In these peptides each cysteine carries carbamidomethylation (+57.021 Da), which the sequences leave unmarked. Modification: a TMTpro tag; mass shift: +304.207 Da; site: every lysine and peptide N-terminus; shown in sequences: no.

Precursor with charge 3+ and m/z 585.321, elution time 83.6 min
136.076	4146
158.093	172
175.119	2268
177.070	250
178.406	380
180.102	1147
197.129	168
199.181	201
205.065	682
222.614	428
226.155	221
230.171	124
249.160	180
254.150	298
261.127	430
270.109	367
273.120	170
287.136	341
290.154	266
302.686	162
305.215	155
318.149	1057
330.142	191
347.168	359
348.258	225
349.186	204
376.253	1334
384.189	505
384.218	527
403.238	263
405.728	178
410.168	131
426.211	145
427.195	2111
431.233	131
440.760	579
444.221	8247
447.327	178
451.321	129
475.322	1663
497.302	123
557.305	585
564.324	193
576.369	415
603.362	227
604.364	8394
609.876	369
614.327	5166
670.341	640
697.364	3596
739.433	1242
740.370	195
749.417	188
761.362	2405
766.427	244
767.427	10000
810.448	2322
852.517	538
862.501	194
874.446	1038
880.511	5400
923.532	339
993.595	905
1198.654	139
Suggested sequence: AVEYLLM[+15.9949]GIPGDR
ID confidence: confident, 99%
Formula: C72[13C]7H129N17[15N]2O23S
Bonds covered: 11 of 12
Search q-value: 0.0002
From protein: UV excision repair protein RAD23 homolog B (RAD23B, P54727)
Residues: 221-233
Organism: Homo sapiens
Neutral mass: 1752.941 Da
Annotation:
m/z 136.076: imm(Y)
m/z 158.093: y(1)-NH3
m/z 175.119: y(1)
m/z 177.070: M[+15.9949]G-CO internal
m/z 205.065: M[+15.9949]G internal
m/z 222.614: y(4)^2
m/z 261.127: LM[+15.9949] internal
m/z 270.109: PGD internal
m/z 273.120: y(2)-NH3
m/z 305.215: tag ion
m/z 318.149: LM[+15.9949]G internal
m/z 330.142: y(3)-NH3
m/z 347.168: y(3)
m/z 348.258: a(1)
m/z 376.253: b(1)
m/z 426.211: y(4)-H2O
m/z 427.195: y(4)-NH3
m/z 431.233: LLM[+15.9949]G internal
m/z 444.221: y(4)
m/z 447.327: a(2)
m/z 475.322: b(2)
m/z 557.305: y(5)
m/z 576.369: a(3)
m/z 604.364: b(3)
m/z 614.327: y(6)
m/z 697.364: y(7)-CH4SO
m/z 739.433: a(4)
m/z 749.417: b(4)-H2O
m/z 761.362: y(7)
m/z 767.427: b(4)
m/z 810.448: y(8)-CH4SO
m/z 852.517: a(5)
m/z 862.501: b(5)-H2O
m/z 874.446: y(8)
m/z 880.511: b(5)
m/z 923.532: y(9)-CH4SO
m/z 993.595: b(6)

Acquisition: Material from Homo sapiens was analysed. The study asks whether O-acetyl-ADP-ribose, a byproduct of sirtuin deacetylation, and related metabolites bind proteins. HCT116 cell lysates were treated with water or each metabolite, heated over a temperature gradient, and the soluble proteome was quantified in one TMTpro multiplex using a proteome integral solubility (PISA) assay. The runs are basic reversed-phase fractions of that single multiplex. Sample details: strain: HCT116; material: cell lysate; extract: soluble fraction after 48-58 °C heat gradient; multiplexed treatments: water control, O-acetyl-ADP-ribose, ADP-ribose, nicotinamide, NAD, AMP (1 mM each). Digestion protease: trypsin. Instrument and fragmentation method: Orbitrap Fusion Lumos, HCD.